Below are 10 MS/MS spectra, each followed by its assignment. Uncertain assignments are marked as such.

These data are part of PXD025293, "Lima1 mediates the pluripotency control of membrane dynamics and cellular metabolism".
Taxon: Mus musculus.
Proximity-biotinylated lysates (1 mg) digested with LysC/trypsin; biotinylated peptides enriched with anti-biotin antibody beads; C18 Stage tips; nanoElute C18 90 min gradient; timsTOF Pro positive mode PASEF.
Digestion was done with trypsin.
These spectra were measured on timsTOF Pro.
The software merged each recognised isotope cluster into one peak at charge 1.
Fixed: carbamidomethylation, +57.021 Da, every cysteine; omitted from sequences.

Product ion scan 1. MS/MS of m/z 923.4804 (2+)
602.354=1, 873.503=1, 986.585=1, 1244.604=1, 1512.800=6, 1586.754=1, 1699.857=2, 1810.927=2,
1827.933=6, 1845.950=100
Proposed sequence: FWGSGSHTLSALVENLK, 90%
Calculated mass: 1844.9421 Da
Mass error: +2.2 ppm
From protein: Transferrin receptor protein 1 (Tfrc, Q62351)
Measured neutral mass: 1844.946 Da
Labelled peaks: 1845.950: p; 1512.800: y15; 1699.857: b16; 1586.754: b15; 1244.604: b12; 873.503: y8; 602.354: y5; 986.585: y9

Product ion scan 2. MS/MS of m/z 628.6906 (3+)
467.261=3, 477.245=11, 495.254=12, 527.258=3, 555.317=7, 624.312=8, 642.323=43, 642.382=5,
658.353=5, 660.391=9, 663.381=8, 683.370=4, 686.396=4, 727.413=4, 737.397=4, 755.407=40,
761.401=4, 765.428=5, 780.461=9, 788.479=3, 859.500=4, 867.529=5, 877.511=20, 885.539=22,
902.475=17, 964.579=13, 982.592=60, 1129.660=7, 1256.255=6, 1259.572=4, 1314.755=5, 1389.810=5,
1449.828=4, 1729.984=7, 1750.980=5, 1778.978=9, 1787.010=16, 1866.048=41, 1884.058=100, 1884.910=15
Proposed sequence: no reliable match
Measured neutral mass: 1883.050 Da

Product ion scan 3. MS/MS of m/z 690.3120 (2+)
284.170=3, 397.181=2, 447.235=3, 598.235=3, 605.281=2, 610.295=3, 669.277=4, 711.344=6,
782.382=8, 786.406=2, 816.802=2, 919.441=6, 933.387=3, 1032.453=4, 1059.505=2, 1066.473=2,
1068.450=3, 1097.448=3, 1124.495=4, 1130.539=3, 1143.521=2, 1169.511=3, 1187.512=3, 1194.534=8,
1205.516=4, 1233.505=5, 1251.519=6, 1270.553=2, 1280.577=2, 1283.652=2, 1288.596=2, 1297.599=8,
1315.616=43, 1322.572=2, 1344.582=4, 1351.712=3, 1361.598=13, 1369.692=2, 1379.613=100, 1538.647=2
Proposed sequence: GQAGM(ox)HATYYHK, 99%
Calculated mass: 1378.6088 Da
Mass error: +0.5 ppm
From protein: Mitochondrial import receptor subunit TOM40 homolog (Tomm40, Q9QYA2)
Measured neutral mass: 1378.609 Da
Labelled peaks: 1379.613: p; 782.382: y6; 1194.534: y10; 919.441: y7; 711.344: y5; 1233.505: b11; 669.277: b7; 1032.453: b10-CH4SO; 1205.516: a11; 598.235: b6; 610.295: y4; 447.235: y3; 1130.539: y10-CH4SO; 1169.511: b11-CH4SO; 933.387: b9; 284.170: y2; 1066.473: y8; 397.181: b5-CH4SO; 605.281: b7-CH4SO; 1059.505: y9-CH4SO

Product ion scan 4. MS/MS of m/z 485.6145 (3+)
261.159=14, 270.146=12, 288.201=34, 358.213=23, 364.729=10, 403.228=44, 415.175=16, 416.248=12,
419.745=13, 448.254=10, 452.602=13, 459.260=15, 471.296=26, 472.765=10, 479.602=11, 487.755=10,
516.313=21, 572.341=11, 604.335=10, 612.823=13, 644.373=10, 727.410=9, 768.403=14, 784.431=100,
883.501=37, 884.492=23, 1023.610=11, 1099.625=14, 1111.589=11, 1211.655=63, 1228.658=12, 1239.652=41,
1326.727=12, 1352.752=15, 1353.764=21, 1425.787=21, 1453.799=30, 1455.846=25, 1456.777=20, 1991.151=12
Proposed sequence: TPFLLVGT(-h2o)QIDLR, 90%
Calculated mass: 1453.8293 Da
Mass error: -5.2 ppm
From protein: Cell division control protein 42 homolog (Cdc42, P60766)
Measured neutral mass: 1453.822 Da
Labelled peaks: 784.431: y7; 403.228: y3; 883.501: y8; 288.201: y2; 471.296: int(PFLL); 358.213: int(PFL); 516.313: y4; 459.260: b4; 572.341: b5; 644.373: y5; 727.410: y6

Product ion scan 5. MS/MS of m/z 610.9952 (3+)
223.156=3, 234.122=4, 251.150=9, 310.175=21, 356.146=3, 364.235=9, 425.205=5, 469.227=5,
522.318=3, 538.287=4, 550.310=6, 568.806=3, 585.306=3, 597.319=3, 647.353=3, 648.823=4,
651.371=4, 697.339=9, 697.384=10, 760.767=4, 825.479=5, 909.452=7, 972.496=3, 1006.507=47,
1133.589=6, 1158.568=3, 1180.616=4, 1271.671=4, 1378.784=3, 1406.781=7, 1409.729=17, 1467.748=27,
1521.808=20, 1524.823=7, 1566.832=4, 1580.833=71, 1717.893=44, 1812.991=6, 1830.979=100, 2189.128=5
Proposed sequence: IHLWFKPEELIDYK, 99%
Calculated mass: 1829.9716 Da
Mass error: -4.3 ppm
Measured neutral mass: 1829.964 Da
Labelled peaks: 1830.979: p; 1580.833: y12; 1006.507: y8; 1717.893: y13; 1467.748: y11; 310.175: y2; 1521.808: b12; 697.384: b5; 697.339: int(PEELID); 364.235: b3; 251.150: b2; 1406.781: b11; 909.452: y7; 550.310: b4; 825.479: b6; 425.205: y3; 469.227: int(PEEL); 651.371: y5; 1180.616: b9; 538.287: y4; 356.146: int(PEE); 647.353: b10^2; 223.156: a2; 522.318: a4; 1378.784: a11

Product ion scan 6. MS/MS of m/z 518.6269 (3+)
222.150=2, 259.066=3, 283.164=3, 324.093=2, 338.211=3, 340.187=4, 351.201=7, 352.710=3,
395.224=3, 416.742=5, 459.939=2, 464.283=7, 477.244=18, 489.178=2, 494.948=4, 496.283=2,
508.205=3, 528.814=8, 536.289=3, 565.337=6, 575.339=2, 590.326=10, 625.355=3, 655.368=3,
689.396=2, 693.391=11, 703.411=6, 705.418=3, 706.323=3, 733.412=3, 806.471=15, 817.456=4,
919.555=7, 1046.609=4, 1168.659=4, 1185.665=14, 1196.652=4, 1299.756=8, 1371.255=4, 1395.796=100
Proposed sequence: ASPLEHILQTLFGK, 99%
Calculated mass: 1552.8613 Da
Mass error: -1.6 ppm
From protein: Death-inducer obliterator 1 (Dido1, Q8C9B9)
Measured neutral mass: 1552.859 Da
Labelled peaks: 1395.796: y12; 477.244: int(PLEH); 806.471: y7; 1185.665: y10; 693.391: y6; 590.326: int(PLEHI); 528.814: y9^2; 919.555: y8; 464.283: y4; 351.201: y3; 565.337: y5; 703.411: int(PLEHIL); 340.187: int(PLE); 494.948: y13^3; 1168.659: y10-NH3; 733.412: y13-NH3^2; 395.224: y7-NH3^2; 689.396: y12-H2O^2

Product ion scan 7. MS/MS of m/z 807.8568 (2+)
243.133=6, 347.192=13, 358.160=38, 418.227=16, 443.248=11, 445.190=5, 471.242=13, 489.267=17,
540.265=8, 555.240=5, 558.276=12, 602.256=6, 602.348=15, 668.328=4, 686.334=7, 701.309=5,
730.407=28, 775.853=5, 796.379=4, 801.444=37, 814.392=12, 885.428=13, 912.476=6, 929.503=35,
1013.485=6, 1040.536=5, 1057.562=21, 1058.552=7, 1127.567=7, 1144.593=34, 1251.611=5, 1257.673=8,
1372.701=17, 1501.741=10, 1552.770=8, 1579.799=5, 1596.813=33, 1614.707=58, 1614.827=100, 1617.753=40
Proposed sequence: SYDHVELTFNDM(ox)K, 30%
Measured neutral mass: 1613.699 Da
Labelled peaks: 1614.707: p; 602.256: b5

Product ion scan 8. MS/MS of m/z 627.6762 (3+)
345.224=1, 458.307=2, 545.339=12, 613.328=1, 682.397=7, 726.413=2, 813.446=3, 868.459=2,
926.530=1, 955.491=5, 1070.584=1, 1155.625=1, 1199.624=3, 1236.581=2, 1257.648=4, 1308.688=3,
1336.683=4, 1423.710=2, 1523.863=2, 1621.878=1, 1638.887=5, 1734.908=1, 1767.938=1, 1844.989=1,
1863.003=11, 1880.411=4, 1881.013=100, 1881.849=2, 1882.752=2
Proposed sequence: IEDRVISLSGEHSIIGR, 99%
Calculated mass: 1880.0116 Da
Mass error: -2.6 ppm
From protein: Superoxide dismutase [Cu-Zn] (Sod1, P08228)
Measured neutral mass: 1880.007 Da
Labelled peaks: 1881.013: p; 545.339: y5; 682.397: y6; 955.491: y9; 1638.887: y15; 1336.683: b12; 813.446: b7; 1199.624: b11; 1308.688: a12; 1423.710: b13; 1523.863: y14; 726.413: b6; 458.307: y4; 868.459: y8; 1070.584: b10; 345.224: y3; 926.530: b8; 1767.938: y16; 613.328: b5

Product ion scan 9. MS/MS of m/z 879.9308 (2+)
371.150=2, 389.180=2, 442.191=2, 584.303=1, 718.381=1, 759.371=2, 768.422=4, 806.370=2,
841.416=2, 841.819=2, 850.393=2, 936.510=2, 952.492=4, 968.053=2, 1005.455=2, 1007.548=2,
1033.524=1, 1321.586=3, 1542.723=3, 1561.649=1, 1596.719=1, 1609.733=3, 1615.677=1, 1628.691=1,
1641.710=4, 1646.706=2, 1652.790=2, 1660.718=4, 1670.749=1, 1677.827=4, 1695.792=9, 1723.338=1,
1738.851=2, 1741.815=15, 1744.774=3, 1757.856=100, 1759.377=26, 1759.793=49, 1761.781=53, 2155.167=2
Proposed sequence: QDQVIAVHIDNGFM(ox)R, 40%
Measured neutral mass: 1757.847 Da
Labelled peaks: 1005.455: y8; 850.393: y7-H2O; 584.303: b5

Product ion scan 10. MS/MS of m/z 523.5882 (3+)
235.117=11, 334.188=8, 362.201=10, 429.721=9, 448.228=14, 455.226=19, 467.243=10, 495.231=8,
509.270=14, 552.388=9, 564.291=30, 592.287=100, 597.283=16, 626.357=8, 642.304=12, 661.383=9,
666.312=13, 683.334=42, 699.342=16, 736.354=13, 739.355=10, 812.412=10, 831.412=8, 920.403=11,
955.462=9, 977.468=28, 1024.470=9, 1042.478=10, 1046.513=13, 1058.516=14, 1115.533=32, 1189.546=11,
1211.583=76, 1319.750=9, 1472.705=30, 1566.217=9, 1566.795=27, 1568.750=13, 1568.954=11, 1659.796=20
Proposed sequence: PPYPHFFSSFSQK, 99%
Calculated mass: 1567.7460 Da
Mass error: -2.0 ppm
From protein: Protein misato homolog 1 (Msto1, Q2YDW2)
Measured neutral mass: 1567.743 Da
Labelled peaks: 592.287: b5; 1211.583: y10; 683.334: y6; 564.291: a5; 977.468: y8; 455.226: b4; 597.283: y10-H2O^2; 509.270: y4; 1568.750: p; 666.312: y6-NH3; 736.354: y12^2; 642.304: int(PYPHF); 235.117: int(PH); 1189.546: b10-H2O; 362.201: y3; 739.355: b6; 1042.478: b9-H2O; 495.231: int(PYPH)